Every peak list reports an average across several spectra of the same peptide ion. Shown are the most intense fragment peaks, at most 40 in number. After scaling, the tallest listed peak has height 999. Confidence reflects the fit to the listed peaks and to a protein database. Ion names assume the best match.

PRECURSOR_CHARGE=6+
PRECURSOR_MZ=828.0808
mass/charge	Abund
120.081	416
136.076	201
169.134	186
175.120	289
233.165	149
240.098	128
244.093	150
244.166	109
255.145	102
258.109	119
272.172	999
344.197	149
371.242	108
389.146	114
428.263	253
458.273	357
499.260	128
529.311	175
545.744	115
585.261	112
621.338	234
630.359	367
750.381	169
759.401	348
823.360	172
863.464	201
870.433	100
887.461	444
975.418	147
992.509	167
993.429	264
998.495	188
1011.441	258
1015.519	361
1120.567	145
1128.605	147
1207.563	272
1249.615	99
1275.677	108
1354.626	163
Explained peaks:
imm(F)	120.081
imm(Y)	136.076
y_1	175.120
internal-QE-H2O	240.098
internal-EN	244.093
y_2-NH3	255.145
internal-QE	258.109
y_2	272.172
internal-PVF	344.197
y_3	371.242
y_4	428.263
y_9-H2O 2+	499.260
y_5	529.311
y_6	630.359
y_7	759.401
y_8-NH3	870.433
y_8	887.461
y_9-NH3	998.495
y_9	1015.519
y_10	1128.605
y_11	1275.677
Sequences that fit:
1) PETANSVTLSDLQPGVQYNITIYAVEENQESTPVFIQQETTGVPR | 90%
Elemental formula: C217H340N56O77
Theoretical neutral mass: 4962.4411 Da
Intensity explained: 61%
Backbone bonds with an ion: 11 of 44
Residues whose order the peaks leave open: P1-V34

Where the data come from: The sample analysed here came from Escherichia coli. The data were collected using HCD fragmentation.